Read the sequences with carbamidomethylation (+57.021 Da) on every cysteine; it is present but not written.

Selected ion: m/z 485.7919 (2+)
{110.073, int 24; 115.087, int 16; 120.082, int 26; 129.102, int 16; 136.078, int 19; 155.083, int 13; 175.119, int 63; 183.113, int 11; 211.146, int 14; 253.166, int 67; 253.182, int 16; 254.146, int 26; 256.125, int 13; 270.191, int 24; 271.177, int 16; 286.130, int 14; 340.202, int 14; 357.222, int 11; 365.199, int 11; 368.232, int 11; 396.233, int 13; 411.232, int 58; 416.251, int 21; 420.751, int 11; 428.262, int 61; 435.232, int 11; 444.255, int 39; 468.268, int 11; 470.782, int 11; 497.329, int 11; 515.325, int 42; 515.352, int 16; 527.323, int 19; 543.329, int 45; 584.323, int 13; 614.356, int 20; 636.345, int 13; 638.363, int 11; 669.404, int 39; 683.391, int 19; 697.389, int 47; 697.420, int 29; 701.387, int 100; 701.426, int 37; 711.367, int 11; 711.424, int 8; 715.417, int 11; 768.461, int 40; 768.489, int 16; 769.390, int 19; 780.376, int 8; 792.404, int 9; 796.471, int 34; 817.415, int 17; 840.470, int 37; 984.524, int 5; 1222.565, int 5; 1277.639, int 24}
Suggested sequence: LRSSVPGVR, 99%
Modified residues: none; Molecular formula: C41H75N15O12; Theoretical neutral mass: 969.5720 Da; Precursor mass error: -2.8 ppm; Matched intensity: 54%; Backbone bonds with an ion: 6 of 8; From protein: Vimentin (Vim, P20152); Neutral mass: 969.569 Da
Peak annotations: y1 at 175.119; b2-NH3 at 253.166; b2 at 270.191; b3-NH3 at 340.202; b3 at 357.222; y4-NH3 at 411.232; y4 at 428.262; b4 at 444.255; a5 at 515.325; y5 at 527.323; b5 at 543.329; y6 at 614.356; a7 at 669.404; y7-H2O at 683.391; b7 at 697.389; y7 at 701.387; b8 at 796.471; y8-NH3 at 840.470

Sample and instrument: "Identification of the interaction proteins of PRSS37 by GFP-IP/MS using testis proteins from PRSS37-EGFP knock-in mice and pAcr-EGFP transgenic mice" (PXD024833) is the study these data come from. Derived from Mus musculus. Sample details: material: testis; genotype: PRSS37-EGFP knock-in heterozygous; extract: anti-GFP immunoprecipitation. Proteins were subjected to digestion with trypsin. Spectra from TripleTOF 5600.